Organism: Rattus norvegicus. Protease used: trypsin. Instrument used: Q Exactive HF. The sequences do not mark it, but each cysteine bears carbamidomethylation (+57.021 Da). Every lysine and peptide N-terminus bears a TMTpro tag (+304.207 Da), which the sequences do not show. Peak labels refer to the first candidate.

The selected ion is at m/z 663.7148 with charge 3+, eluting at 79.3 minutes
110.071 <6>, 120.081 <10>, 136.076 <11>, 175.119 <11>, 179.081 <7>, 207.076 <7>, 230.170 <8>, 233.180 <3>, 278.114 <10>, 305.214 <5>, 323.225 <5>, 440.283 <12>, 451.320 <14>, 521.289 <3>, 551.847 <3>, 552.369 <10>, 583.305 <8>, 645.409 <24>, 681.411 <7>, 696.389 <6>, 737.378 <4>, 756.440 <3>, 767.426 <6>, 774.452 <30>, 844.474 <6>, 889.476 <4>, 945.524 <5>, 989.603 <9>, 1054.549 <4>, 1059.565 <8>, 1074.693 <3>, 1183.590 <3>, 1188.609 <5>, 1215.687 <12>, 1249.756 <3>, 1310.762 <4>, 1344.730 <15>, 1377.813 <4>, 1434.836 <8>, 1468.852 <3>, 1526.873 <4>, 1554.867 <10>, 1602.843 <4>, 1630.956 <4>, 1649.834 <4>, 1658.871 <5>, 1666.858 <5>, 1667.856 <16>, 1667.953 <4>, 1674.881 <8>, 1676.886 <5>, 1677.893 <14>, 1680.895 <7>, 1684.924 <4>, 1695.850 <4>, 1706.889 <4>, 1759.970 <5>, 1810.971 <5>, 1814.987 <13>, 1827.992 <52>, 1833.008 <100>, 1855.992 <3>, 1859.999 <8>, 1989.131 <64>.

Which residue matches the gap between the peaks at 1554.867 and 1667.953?
Here the gap is 113.086, a match for leucine or isoleucine (L/I) with its residue mass of 113.084.

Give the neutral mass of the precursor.
1988.123 Da, which is the difference m/z − 1.00728 multiplied by 3.

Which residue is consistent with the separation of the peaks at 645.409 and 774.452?
The observed gap, 129.043, agrees with the residue mass of glutamate (E), 129.043.

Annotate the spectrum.
y1 +R = 175.119; y5 = 645.409; y6 +E = 774.452; y7 +D = 889.476; y9 +FK = 1468.852; b2 +SE = 521.289; b5 +FKD = 1215.687; b6 +E = 1344.730; b8 +PL = 1554.867; b9 +L = 1667.953; y6-H2O = 756.440; a8 = 1526.873; precursor = 1989.131; Imm-F = 120.081; tag ion = 305.214

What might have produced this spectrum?
SEFKDEPLLFR
Estimated confidence: 0.99

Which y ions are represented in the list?
y1, y5, y6, y7 and y9.

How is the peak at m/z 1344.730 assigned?
Peak at m/z 1344.730, assigned b6: the first 6 residues (SEFKDE), charge 1+.

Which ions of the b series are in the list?
b2, b5, b6, b8 and b9.

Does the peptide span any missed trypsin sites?
1: after K4.